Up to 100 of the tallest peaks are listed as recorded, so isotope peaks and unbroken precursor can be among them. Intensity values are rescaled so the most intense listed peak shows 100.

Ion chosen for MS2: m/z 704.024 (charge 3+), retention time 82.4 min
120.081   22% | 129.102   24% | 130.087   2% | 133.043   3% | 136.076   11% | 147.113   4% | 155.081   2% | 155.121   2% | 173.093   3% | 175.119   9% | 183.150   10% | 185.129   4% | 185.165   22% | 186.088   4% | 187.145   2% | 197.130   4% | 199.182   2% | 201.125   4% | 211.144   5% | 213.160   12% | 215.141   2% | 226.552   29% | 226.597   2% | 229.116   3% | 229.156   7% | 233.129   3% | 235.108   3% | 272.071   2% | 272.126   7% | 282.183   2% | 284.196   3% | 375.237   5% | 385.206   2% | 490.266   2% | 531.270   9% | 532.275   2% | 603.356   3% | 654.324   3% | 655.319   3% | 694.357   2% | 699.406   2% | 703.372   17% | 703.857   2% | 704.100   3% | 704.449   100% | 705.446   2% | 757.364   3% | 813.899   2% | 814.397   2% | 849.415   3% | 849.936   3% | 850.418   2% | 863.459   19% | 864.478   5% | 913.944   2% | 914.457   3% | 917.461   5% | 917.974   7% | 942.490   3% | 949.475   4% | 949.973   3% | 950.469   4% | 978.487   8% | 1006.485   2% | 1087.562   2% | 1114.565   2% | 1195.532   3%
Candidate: VLAEALM[Oxidation]EMKDPYIDTVR
Reliability: 0.50
Alternative assignments: VLAEALMEM[Oxidation]KDPYIDTVR (0.45)
These differ only in where the modification sits.
Protein: Ribosome-binding factor A (rbfA, H9UA09)
Position in protein: 17-34
Organism: Fervidobacterium pennivorans
Neutral mass: 2109.050 Da
Ion assignments for the first candidate:
185.165	a2
863.459	y7
213.160	b2
136.076	imm Y
175.119	y1
978.487	y8
272.126	int(AEA)
375.237	y3
917.461	y16-CH4SO 2+
950.469	y16 2+ iso2
949.475	y16 2+
949.973	y16 2+ iso1
849.415	y14 2+
284.196	b3
603.356	y5
757.364	y12 2+
490.266	y4
913.944	y15 2+
385.206	int(LAEA)
813.899	y13 2+
1114.565	b10-H2O
814.397	y13 2+ iso1

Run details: The specimen is from Fervidobacterium pennivorans DSM 9078. The protein sample was treated with trypsin for digestion. Spectrometer: Orbitrap Exploris 480.